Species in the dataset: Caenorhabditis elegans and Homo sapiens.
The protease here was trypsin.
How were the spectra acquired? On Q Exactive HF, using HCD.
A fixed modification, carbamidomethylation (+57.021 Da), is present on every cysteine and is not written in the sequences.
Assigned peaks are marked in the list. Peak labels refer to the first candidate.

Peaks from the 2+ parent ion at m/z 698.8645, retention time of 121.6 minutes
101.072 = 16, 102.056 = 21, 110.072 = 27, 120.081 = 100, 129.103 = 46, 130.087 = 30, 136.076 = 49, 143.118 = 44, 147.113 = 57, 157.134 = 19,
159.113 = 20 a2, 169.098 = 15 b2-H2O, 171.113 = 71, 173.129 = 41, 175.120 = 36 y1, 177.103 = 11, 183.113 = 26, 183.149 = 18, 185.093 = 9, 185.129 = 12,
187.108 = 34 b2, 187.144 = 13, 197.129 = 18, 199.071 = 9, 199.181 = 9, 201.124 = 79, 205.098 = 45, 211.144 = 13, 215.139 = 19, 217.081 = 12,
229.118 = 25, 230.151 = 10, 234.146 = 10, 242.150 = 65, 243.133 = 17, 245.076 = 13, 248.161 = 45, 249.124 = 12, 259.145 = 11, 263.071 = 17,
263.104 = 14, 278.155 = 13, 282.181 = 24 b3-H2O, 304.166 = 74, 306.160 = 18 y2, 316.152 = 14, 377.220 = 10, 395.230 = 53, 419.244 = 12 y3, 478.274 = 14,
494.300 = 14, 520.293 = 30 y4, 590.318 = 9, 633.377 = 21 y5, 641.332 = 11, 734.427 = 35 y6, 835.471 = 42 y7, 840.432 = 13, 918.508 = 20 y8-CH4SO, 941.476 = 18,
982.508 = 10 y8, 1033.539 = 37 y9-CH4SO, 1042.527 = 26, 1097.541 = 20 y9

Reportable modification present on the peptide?
Yes. Present: oxidation on M5.

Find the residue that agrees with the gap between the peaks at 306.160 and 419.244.
Gap 113.084: leucine or isoleucine (L/I), residue mass 113.084.

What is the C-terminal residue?
Arginine [R].

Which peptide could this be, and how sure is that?
* VSLDM[Oxidation]TTLTIMR (99%)

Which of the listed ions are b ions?
b2.

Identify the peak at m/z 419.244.
That's y3 at m/z 419.244, in other words the last 3 residues (IMR), charge 1+.